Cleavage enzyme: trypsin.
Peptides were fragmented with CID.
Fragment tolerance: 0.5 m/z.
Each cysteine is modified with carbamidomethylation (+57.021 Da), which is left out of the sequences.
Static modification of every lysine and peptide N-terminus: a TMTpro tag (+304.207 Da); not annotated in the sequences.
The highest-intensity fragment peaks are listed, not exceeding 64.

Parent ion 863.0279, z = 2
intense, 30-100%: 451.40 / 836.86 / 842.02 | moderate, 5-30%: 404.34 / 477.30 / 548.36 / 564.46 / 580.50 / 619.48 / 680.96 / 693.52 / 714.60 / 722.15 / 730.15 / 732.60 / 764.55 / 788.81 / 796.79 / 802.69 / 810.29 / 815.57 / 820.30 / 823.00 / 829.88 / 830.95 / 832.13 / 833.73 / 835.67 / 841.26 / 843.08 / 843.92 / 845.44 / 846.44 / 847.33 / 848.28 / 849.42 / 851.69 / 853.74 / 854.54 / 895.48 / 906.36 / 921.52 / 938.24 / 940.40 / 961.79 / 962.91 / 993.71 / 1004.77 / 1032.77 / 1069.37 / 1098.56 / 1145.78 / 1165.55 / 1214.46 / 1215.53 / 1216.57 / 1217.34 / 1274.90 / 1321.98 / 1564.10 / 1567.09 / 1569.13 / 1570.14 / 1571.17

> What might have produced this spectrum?
VQSLQTALEK
Certainty: 99%

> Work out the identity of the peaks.
451.40 y1, 580.50 y2, 693.52 y3, 764.55 y4, 993.71 y6, 1321.98 y9, 404.34 b1, 619.48 b3, 732.60 b4, 961.79 b6, 1032.77 b7, 1145.78 b8, 1274.90 b9, 714.60 b4-18, 962.91 b6 M+1

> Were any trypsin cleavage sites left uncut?
It has none.

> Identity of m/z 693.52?
The ion observed at m/z 693.52 is y3. It represents the last 3 residues (LEK), charge 1+.

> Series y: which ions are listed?
y1, y2, y3, y4, y6 and y9.